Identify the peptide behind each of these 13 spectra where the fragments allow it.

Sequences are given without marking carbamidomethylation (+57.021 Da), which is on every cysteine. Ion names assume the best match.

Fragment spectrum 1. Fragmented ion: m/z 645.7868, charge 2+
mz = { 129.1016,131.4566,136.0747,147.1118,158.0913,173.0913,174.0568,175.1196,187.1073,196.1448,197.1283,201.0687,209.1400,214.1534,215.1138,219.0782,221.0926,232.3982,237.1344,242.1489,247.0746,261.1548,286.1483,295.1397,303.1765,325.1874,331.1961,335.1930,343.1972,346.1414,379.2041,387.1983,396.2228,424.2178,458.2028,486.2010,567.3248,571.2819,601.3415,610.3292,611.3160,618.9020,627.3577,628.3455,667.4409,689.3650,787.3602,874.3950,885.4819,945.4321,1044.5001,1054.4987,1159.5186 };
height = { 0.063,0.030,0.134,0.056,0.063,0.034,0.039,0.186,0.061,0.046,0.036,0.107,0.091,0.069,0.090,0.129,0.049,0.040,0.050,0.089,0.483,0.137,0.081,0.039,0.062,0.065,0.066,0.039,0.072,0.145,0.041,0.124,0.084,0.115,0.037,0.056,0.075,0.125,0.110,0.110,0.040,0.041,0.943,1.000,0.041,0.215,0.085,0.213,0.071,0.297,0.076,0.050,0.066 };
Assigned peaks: y1-H2O+ 129.1016, imm(Y) 136.0747, y1+ 147.1118, a2+ 219.0782, b2+ 247.0746, y2+ 261.1548, b3+ 346.1414, y3+ 424.2178, b5-H2O+ 486.2010, y4+ 571.2819, y6+ 787.3602, y7+ 874.3950, y8+ 945.4321, y9+ 1044.5001, y10+ 1159.5186
Peptide: MDVASSEFYNK, 99%

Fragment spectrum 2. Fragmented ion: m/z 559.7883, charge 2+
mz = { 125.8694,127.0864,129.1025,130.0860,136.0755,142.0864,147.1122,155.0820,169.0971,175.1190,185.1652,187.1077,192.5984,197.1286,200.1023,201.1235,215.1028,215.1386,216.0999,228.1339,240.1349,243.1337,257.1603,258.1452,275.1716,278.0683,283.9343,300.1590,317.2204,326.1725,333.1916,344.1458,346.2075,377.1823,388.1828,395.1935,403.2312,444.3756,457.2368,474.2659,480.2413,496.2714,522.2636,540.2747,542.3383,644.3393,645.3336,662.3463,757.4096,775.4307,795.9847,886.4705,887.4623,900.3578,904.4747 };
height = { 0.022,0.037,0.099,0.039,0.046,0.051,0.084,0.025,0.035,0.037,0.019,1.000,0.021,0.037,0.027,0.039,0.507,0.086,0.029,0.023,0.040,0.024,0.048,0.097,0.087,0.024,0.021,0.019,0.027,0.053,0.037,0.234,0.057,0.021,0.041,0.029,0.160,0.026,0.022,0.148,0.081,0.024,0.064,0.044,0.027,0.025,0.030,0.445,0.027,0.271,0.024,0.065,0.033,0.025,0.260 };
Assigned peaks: y1-H2O+ 129.1025, y1-NH3+ 130.0860, y1+ 147.1122, a2+ 187.1077, internal-LT-H2O 197.1286, internal-AQ 200.1023, b2+ 215.1028, internal-LT 215.1386, internal-SAG 216.0999, internal-EL 243.1337, y2-H2O+ 257.1603, y2-NH3+ 258.1452, y2+ 275.1716, b3+ 344.1458, y3+ 346.2075, y4+ 403.2312, y5+ 474.2659, y7-H2O+ 644.3393, y7+ 662.3463, y8+ 775.4307, y9-H2O+ 886.4705, y9+ 904.4747
Peptide: DVELTSAGAQK, 99%

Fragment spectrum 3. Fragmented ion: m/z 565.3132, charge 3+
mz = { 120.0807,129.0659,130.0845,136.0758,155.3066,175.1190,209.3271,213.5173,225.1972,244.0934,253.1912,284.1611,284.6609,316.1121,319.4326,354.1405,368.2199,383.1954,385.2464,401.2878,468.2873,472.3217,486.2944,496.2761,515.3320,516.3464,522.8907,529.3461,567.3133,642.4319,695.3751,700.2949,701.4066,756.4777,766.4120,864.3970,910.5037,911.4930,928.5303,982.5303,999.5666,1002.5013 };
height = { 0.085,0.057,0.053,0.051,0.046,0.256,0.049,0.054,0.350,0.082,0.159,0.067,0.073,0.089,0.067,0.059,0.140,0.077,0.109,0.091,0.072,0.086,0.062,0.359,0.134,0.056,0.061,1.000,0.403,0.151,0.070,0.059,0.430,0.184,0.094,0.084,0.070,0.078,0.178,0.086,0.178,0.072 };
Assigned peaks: internal-AG 129.0659, y1+ 175.1190, a2+ 225.1972, internal-DQ 244.0934, b2+ 253.1912, b3+ 368.2199, y3+ 401.2878, y4+ 472.3217, b4+ 496.2761, y5+ 529.3461, b5+ 567.3133, y6+ 642.4319, b6+ 695.3751, y7+ 756.4777, b7+ 766.4120, y9-H2O+ 910.5037, y9-NH3+ 911.4930, y9+ 928.5303, y10-NH3+ 982.5303, y10+ 999.5666
Peptide: (+26.02)-LLDQAQAGDNIGALLR, 90%

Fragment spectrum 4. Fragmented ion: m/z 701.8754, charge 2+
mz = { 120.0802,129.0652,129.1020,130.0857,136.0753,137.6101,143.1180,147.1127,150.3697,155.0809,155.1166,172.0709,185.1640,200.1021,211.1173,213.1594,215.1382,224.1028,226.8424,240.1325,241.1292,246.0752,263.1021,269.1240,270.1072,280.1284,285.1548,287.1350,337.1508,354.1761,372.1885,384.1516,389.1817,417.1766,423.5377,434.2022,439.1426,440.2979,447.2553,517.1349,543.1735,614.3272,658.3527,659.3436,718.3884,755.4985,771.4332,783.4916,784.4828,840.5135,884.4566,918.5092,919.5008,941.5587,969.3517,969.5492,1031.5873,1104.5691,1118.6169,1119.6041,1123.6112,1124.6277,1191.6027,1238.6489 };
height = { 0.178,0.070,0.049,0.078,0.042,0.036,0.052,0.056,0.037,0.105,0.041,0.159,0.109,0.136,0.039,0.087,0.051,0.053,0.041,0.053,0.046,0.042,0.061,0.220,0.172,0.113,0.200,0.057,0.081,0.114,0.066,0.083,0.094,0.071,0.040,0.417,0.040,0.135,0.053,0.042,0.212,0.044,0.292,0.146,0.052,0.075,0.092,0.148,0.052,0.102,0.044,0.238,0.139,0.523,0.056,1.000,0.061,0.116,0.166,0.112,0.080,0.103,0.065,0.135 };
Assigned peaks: imm(F) 120.0802, a2+ 185.1640, b2+ 213.1594, y2-NH3+ 263.1021, internal-PGN 269.1240, y2+ 280.1284, y3+ 337.1508, y4-NH3+ 417.1766, y4+ 434.2022, b4+ 440.2979, b7+ 783.4916, b8+ 840.5135, a9+ 941.5587, b9+ 969.5492
Peptide: VIARPFVGEPGNF, 99%

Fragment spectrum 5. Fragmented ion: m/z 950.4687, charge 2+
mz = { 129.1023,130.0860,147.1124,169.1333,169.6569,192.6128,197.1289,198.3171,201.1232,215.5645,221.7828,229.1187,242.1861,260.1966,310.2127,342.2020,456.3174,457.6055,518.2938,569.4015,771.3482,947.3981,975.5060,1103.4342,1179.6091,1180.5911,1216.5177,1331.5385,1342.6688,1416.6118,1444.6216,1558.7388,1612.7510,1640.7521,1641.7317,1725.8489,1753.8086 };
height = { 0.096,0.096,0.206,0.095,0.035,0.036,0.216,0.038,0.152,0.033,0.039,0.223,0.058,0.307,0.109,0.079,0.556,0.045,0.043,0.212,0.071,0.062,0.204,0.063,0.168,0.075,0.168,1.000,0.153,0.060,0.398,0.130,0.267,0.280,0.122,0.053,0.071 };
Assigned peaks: y1-H2O+ 129.1023, y1-NH3+ 130.0860, y1+ 147.1124, internal-PV-CO 169.1333, internal-PV 197.1289, a2+ 201.1232, b2+ 229.1187, y2-H2O+ 242.1861, y2+ 260.1966, internal-IPV 310.2127, b3+ 342.2020, y4+ 456.3174, y5+ 569.4015, y9+ 975.5060, y11+ 1179.6091, b11+ 1216.5177, b12+ 1331.5385, y12+ 1342.6688, b13+ 1444.6216, y14+ 1558.7388, a15+ 1612.7510, b15+ 1640.7521
Peptide: DLLSEYGFPGDDIPVIK with a sodium ion in place of a proton (+21.982 Da); the site is not settled, 90%

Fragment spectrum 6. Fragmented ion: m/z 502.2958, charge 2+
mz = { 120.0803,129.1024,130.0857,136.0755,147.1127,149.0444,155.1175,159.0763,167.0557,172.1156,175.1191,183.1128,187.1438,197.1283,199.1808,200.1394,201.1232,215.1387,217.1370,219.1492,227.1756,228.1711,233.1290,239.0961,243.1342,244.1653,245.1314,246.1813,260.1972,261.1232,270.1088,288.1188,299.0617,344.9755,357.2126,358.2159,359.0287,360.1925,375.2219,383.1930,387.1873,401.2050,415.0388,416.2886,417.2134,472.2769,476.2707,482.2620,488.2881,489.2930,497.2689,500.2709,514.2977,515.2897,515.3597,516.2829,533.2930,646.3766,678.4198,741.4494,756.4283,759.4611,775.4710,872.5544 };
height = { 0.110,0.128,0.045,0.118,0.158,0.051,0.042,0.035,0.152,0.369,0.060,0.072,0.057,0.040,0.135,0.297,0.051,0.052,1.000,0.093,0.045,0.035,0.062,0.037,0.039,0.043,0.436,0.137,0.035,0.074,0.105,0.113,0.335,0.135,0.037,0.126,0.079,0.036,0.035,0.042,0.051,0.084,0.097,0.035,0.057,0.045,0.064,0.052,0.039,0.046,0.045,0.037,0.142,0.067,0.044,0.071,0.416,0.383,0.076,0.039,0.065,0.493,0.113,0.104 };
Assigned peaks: y1-H2O+ 129.1024, y1-NH3+ 130.0857, y1+ 147.1127, internal-GT 159.0763, internal-LL-CO 199.1808, a2+ 217.1370, internal-LL 227.1756, y2-H2O+ 228.1711, b2+ 245.1314, y2+ 246.1813, internal-GTE-H2O 270.1088, internal-GTE 288.1188, y3-H2O+ 357.2126, b3+ 358.2159, y3+ 375.2219, internal-GTEV 387.1873, internal-IGTE 401.2050, y4+ 476.2707, y5+ 533.2930, y6+ 646.3766, y7-H2O+ 741.4494, y7+ 759.4611
Peptide: MLLIGTEVK, 99%

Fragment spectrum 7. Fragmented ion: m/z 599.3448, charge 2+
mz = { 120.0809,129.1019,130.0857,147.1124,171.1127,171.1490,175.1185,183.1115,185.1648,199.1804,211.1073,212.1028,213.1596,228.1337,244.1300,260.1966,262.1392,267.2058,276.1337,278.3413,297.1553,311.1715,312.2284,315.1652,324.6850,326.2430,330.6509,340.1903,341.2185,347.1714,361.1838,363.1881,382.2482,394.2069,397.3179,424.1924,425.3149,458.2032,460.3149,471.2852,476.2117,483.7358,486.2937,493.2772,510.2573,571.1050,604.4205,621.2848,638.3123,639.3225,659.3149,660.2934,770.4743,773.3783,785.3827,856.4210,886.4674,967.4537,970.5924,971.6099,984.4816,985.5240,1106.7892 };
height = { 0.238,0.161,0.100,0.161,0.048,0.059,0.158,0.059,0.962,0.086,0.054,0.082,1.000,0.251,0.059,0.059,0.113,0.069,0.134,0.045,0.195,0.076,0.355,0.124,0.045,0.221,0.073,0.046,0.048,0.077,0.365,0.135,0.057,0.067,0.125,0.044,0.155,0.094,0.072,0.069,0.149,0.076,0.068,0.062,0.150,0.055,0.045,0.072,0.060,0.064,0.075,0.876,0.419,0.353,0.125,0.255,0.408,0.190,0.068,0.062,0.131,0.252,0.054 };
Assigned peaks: y1+ 175.1185, a2+ 185.1648, b2+ 213.1596, b3+ 312.2284, internal-LVI 326.2430, y6++ 330.6509, y3+ 361.1838, a4+ 397.3179, b4+ 425.3149, y4-H2O+ 458.2032, y4+ 476.2117, y9++ 493.2772, y6+ 660.2934, y7+ 773.3783, y8+ 886.4674, y9+ 985.5240
Peptide: VLVIIPSN(+0.98)GER, 99%

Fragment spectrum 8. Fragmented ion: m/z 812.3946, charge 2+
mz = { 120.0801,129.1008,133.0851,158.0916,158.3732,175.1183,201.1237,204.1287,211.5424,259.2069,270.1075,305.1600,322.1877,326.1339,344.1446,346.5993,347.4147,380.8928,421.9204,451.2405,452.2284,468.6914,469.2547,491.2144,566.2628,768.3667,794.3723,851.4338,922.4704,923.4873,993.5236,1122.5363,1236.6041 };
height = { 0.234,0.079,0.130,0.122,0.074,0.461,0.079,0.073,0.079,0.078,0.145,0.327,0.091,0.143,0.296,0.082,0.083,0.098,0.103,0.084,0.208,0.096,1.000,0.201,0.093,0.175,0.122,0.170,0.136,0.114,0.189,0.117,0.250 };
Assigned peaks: imm(F) 120.0801, y1-NH3+ 158.0916, y1+ 175.1183, b3-H2O+ 270.1075, y2-NH3+ 305.1600, y2+ 322.1877, y6+ 851.4338, y7+ 922.4704, y8+ 993.5236, y9+ 1122.5363, y10+ 1236.6041
Peptide: ASEVNEAAWLTEFR picked at isotope +1, 99%

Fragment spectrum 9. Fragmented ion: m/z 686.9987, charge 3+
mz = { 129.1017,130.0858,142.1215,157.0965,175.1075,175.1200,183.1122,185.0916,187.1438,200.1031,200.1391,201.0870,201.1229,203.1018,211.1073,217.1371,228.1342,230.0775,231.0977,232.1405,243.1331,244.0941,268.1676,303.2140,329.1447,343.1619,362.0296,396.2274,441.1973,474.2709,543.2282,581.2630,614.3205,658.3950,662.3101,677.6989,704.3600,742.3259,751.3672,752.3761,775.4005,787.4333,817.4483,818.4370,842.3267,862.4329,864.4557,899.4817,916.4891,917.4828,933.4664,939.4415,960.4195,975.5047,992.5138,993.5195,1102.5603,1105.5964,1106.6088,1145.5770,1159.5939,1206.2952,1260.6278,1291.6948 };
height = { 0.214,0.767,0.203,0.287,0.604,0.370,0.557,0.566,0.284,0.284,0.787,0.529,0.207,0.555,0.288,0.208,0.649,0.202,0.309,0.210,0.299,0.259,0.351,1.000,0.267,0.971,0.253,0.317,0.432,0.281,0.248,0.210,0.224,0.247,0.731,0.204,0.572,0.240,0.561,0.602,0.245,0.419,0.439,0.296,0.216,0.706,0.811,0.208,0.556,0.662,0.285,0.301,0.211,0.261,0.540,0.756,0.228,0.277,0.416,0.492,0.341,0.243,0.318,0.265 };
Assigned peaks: a2+ 175.1075, y1+ 175.1200, b2-H2O+ 185.0916, b2+ 203.1018, y2+ 303.2140, y6+ 751.3672, y6+ iso1 752.3761, y7+ 864.4557, y8+ 992.5138, y8+ iso1 993.5195, y9+ 1105.5964, y9+ iso1 1106.6088
Peptide: TTETDGYNAIQLGFEDKR picked at isotope +1, 90%

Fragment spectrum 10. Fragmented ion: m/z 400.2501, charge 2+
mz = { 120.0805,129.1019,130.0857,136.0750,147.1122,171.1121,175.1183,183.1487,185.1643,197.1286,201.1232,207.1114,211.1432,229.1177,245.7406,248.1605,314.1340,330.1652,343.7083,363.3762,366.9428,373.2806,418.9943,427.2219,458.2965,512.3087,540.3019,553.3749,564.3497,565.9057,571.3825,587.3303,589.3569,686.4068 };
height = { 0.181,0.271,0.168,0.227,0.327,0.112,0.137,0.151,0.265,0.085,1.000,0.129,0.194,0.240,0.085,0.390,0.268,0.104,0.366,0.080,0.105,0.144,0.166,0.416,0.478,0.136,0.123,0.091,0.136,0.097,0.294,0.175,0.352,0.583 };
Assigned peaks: y1-H2O+ 129.1019, y1-NH3+ 130.0857, y1+ 147.1122, a2+ 183.1487, b2+ 211.1432, internal-PTD 314.1340, internal-TDL 330.1652, y6++ 343.7083, y3+ 373.2806, b4+ 427.2219, a5+ 512.3087, b5+ 540.3019, y5+ 589.3569, y6+ 686.4068
Peptide: IPTDLLK, 75%; else IDPLTLK, 15%
The fragments do not clearly separate these candidates.

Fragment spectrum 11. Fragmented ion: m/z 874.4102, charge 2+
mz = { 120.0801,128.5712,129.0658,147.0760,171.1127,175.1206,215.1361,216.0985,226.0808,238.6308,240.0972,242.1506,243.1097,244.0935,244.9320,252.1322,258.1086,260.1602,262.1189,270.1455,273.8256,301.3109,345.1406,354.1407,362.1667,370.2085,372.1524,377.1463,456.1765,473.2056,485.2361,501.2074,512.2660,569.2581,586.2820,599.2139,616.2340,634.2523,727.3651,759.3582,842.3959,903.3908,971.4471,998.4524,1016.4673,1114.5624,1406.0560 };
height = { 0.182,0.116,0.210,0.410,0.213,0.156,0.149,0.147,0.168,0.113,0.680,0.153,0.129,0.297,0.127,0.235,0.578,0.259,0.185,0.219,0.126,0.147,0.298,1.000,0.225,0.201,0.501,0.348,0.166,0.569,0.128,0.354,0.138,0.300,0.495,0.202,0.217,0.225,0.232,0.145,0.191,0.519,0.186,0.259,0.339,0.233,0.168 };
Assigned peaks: imm(F) 120.0801, y2-H2O+ 129.0658, y2+ 147.0760, internal-LG 171.1127, internal-TN 216.0985, internal-NE-H2O 226.0808, b2-H2O+ 240.0972, y3-H2O+ 242.1506, internal-QN 243.1097, internal-NE 244.0935, internal-PAT-H2O 252.1322, b2+ 258.1086, y3+ 260.1602, internal-NF 262.1189, internal-PAT 270.1455, internal-TNE 345.1406, b3-H2O+ 354.1407, y4-H2O+ 370.2085, b3+ 372.1524, internal-NFD 377.1463, internal-NEQL 485.2361, b4-H2O+ 501.2074, b5-H2O+ 616.2340, b5+ 634.2523, b8+ 903.3908, b9-H2O+ 998.4524, b9+ 1016.4673, y11+ 1114.5624
Peptide: EQNFDPATITNEQLGA, 90%

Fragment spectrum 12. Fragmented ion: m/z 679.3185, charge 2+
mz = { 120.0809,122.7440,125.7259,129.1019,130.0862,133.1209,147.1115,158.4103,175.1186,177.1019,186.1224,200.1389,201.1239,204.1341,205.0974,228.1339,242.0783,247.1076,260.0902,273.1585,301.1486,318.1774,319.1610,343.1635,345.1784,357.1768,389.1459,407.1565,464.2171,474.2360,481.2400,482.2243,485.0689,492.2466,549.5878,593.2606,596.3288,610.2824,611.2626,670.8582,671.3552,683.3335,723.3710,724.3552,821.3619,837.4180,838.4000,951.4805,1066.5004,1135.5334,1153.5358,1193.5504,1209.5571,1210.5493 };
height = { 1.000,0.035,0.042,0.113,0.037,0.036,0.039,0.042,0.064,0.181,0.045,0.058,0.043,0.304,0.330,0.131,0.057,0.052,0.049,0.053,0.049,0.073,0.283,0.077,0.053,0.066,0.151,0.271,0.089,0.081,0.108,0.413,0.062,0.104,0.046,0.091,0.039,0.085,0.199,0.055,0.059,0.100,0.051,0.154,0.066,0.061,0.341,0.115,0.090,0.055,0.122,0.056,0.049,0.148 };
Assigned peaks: imm(F) 120.0809, y1-H2O+ 129.1019, y1-NH3+ 130.0862, y1+ 147.1115, a2+ 177.1019, y2-H2O+ 186.1224, internal-IN-CO 200.1389, y2+ 204.1341, b2+ 205.0974, internal-IN 228.1339, y3-H2O+ 301.1486, y3+ 319.1610, internal-DIN 343.1635, internal-NLE 357.1768, b4-H2O+ 389.1459, b4+ 407.1565, y4-H2O+ 464.2171, y4+ 482.2243, y5-H2O+ 593.2606, y5+ 611.2626, y6+ 724.3552, y7-NH3+ 821.3619, y7+ 838.4000, y8+ 951.4805, y9+ 1066.5004, y10-H2O+ 1135.5334, y10+ 1153.5358, y11-NH3+ 1193.5504, y11+ 1210.5493
Peptide: FGSDINLEYN(+0.98)GK, 90%

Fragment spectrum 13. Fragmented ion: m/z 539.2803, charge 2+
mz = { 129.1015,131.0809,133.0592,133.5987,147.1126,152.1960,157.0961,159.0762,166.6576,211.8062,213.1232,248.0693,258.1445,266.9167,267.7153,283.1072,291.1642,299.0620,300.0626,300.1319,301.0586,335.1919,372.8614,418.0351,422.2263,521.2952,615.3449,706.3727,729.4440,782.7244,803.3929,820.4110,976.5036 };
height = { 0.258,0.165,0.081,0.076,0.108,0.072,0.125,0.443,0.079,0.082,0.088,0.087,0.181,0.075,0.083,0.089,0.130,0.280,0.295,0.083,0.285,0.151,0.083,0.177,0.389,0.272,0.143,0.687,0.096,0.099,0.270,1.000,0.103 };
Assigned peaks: y1-H2O+ 129.1015, a2+ 131.0809, y1+ 147.1126, internal-GV 157.0961, b2+ 159.0762, b3+ 258.1445, internal-NGQ 300.1319, y3+ 335.1919, y4+ 422.2263, y5+ 521.2952, y7+ 706.3727, y8-NH3+ 803.3929, y8+ 820.4110, y10+ 976.5036
Peptide: TGVNGQVSSTK, 99%

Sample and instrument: Protein digestion was performed with trypsin. Recorded with HCD fragmentation (instrument: Q Exactive HF).